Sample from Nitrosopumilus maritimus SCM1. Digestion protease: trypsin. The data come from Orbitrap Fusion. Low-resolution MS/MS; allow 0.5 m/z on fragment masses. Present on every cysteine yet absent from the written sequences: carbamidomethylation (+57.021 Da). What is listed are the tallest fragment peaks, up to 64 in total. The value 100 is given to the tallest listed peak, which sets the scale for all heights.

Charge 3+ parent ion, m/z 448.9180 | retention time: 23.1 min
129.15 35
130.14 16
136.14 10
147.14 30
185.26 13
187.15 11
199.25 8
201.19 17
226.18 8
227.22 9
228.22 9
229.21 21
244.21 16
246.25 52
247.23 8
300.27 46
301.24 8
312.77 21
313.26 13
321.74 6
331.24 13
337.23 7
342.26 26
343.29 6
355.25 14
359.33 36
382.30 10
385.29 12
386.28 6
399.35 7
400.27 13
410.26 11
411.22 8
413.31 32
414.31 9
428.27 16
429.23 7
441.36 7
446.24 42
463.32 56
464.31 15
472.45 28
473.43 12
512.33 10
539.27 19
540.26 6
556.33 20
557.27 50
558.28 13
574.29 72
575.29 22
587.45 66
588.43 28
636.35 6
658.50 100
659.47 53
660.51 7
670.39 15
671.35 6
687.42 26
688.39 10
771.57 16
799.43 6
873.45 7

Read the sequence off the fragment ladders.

Charge 3+ and m/z 448.9180 put the neutral mass of the precursor at 1343.732 Da.

Take water plus a proton (19.018) as the start and read the y series from the C-terminus:
y1 147.14: +128.12 = K/Q
y2 246.25: +99.11 = V
y3 359.33: +113.08 = L/I
y4 472.45: +113.12 = L/I
y5 587.45: +115.00 = D
y6 658.50: +71.05 = A
y7 771.57: +113.07 = L/I
Subtract the last y ion from the whole peptide (MH+): 573.17 = unidentified residues

From a start of one proton (1.007), the b ions read from the N-terminal end:
b2 244.21: +243.20 = perhaps D + K/Q, or E + N, or G + W, or R + S (order unknown)
b3 331.24: +87.03 = S
b4 446.24: +115.00 = D
b5 574.29: +128.05 = K/Q
b6 687.42: +113.13 = L/I
b? 873.45: +186.03 = perhaps W, or A + D, or E + G, or S + V (order unknown)

Partial sequence: {243.20}SD(K/Q)LADLLV(K/Q). I and L are not distinguished.

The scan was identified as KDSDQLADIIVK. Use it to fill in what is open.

243.20 = KD (calculated 243.122)
Peptide mass: 1343.730 Da (calculated).

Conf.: 0.99
Peak assignments: {"y1": 147.14, "y2": 246.25, "y3": 359.33, "y4": 472.45, "y5": 587.45, "y6": 658.50, "y7": 771.57, "b2": 244.21, "b3": 331.24, "b4": 446.24, "b5": 574.29, "b6": 687.42, "b8": 873.45, "y1-H2O": 129.15, "y2-NH3": 229.21, "y3-NH3": 342.26, "y8-H2O++": 441.36, "b2-H2O": 226.18, "b3-H2O": 313.26, "b5-H2O": 556.33, "b5-NH3": 557.27, "b4-H2O or b8-H2O++": 428.27, "y4 iso1": 473.43, "b5-NH3 iso1": 558.28, "b5 iso1": 575.29, "y5 iso1": 588.43, "y6 iso1": 659.47, "b6 iso1": 688.39}